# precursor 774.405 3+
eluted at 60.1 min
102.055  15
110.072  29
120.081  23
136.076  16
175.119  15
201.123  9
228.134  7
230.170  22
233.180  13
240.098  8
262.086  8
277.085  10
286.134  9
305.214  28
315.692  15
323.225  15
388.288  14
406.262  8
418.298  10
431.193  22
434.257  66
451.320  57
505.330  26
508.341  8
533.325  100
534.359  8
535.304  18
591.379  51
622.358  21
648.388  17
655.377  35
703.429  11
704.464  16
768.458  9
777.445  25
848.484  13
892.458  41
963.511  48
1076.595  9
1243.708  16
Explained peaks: 451.320 y1, 655.377 y3, 768.458 y4, 434.257 b1, 533.325 b2, 777.445 b4, 848.484 b5, 963.511 b6, 1076.595 b7, 534.359 y2-CH4SO, 591.379 y3-CH4SO, 704.464 y4-CH4SO, 406.262 a1, 505.330 a2, 201.123 internal LS, 262.086 internal NM[Oxidation], 277.085 internal M[Oxidation]E, 431.193 internal PFAD, 102.055 Imm-E, 120.081 Imm-F, 305.214 cleaved tag
Interpretation: [TMTpro]-EVPFADLSNM[Oxidation]EIGM[Oxidation]K[TMTpro], 99%
Calculated monoisotopic mass: 2320.1940 Da

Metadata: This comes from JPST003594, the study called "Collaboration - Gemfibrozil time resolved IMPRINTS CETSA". Source organism: Homo sapiens. Sample details: strain: PC3; fraction: 12. Protease for the digest: trypsin. The fragmentation method was HCD, and the measurements were made on Q Exactive.